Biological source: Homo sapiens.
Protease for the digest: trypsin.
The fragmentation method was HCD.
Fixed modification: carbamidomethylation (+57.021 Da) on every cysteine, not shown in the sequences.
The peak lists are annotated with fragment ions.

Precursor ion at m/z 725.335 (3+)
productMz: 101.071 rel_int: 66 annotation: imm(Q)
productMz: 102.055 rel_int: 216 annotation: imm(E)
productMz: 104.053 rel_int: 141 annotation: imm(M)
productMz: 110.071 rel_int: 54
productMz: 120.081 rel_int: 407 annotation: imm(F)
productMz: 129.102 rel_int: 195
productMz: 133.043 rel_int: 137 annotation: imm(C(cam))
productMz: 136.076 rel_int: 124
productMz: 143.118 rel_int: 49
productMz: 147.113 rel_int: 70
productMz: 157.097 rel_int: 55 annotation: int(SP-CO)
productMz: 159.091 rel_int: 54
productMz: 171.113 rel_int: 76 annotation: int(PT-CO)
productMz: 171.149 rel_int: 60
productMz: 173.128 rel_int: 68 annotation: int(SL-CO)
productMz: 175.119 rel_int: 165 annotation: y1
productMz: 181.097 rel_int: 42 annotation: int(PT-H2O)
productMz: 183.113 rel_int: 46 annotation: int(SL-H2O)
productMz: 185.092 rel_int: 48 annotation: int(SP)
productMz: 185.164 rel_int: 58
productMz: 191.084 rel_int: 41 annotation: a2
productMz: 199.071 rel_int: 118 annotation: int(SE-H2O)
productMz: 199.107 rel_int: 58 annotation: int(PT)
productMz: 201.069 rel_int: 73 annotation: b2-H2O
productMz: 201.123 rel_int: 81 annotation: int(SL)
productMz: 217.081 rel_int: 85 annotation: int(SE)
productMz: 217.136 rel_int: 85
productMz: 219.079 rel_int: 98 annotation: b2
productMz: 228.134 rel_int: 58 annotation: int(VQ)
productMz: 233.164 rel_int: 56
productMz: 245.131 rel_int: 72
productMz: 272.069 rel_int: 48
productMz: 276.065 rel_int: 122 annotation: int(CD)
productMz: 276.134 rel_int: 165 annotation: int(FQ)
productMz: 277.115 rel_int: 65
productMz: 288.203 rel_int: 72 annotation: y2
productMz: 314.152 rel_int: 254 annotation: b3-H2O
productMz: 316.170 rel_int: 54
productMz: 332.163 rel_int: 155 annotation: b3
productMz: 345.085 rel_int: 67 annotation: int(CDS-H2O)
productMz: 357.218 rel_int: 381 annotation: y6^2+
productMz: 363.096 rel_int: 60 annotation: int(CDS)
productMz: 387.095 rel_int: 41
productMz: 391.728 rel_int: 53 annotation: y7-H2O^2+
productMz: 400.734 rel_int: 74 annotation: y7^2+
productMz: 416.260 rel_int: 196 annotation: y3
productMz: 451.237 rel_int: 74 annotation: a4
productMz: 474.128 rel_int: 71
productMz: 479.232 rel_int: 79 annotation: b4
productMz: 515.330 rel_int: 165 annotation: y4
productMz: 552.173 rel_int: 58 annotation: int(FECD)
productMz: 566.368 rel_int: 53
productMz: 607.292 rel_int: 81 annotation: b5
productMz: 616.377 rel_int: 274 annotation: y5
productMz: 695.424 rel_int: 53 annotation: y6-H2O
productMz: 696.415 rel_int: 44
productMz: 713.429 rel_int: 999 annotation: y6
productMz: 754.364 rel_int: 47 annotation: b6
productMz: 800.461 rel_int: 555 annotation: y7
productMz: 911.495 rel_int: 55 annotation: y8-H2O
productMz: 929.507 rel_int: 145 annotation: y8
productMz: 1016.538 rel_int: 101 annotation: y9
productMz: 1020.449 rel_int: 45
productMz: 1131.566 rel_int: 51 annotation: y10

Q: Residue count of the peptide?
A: 18 amino acid residues.

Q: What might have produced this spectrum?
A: MSLFQFECDSESPTVQLR
Estimated confidence: almost certain, 99%

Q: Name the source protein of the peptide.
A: Fascin-3 (FSCN3, Q9NQT6), residues 294 to 311.

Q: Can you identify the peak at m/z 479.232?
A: The identity of the m/z 479.232 peak is b4: the first 4 residues (MSLF), charge 1+.

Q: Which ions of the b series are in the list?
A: b2, b3, b4, b5 and b6.